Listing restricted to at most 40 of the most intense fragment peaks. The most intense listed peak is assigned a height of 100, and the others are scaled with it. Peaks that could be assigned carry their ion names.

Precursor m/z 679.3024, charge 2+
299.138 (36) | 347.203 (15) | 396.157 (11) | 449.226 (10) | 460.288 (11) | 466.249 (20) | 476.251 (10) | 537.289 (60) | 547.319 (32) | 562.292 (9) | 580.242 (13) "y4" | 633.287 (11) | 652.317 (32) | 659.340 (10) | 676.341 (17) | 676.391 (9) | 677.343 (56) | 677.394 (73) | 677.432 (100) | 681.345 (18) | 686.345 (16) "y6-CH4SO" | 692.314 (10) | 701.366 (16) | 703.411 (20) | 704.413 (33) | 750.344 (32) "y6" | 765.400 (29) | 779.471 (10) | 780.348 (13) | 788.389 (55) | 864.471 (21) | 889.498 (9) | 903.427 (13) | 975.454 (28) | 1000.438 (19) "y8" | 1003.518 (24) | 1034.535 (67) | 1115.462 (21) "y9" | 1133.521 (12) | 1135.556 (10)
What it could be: {"IEDSYGIEM[Oxidation]ER": 0.90}
Modifications: oxidation on M9 | Elemental formula: C56H88N14O23S | Precursor mass error: +2.6 ppm | Bonds covered: 4 of 10 | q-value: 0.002 | Measured neutral mass: 1356.590 Da | Order not fixed by the main ion series: I1-E2, S4-Y5, G6-I7, E8-R11

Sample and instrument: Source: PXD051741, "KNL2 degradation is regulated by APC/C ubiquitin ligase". Organism(s): Arabidopsis thaliana. Sample conditions: extract: IgG bead affinity purification, in-gel tryptic digest. The proteins had been digested by trypsin. Acquired on maXis.